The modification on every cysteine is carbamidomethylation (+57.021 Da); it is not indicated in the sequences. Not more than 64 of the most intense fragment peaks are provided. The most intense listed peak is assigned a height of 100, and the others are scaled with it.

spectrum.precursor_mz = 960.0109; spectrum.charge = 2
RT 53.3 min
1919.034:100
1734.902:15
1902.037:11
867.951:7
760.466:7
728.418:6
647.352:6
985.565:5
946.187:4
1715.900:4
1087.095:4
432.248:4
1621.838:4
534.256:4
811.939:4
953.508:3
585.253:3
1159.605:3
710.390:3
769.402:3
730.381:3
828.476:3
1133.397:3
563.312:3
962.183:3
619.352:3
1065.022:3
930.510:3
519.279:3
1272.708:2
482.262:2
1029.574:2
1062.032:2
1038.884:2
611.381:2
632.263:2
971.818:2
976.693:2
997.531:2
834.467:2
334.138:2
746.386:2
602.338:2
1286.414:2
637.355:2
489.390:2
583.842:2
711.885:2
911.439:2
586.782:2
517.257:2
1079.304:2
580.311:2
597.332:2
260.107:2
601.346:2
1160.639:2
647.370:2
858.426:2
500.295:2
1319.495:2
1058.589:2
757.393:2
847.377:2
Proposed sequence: AIISDFITSLTHTSPTSK
Confidence: firm, 99%
Error: +1.3 ppm | Matched intensity: 56% | Backbone bonds with an ion: 9 of 17 | Neutral mass: 1918.007 Da | Residues whose order the peaks leave open: A1-I2, S4-D5, T8-L10, H12-T13, P15-K18
Labelled peaks:
1919.034 p
1734.902 y16
867.951 y16^2
647.352 b6
432.248 y4
1621.838 y15
953.508 y9-H2O
1159.605 y11
710.390 y13^2
619.352 a6
930.510 b9-H2O
519.279 y5
1272.708 y12
482.262 b5-H2O
580.311 y11^2
858.426 y8
757.393 y7

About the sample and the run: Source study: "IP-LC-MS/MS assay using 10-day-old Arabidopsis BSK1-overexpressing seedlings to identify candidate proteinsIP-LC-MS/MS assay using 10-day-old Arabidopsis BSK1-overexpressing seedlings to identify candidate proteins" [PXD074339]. The analysed material came from Arabidopsis thaliana. Peptides were produced with trypsin as the protease. Acquisition details: instrument timsTOF Pro, fragmentation CID.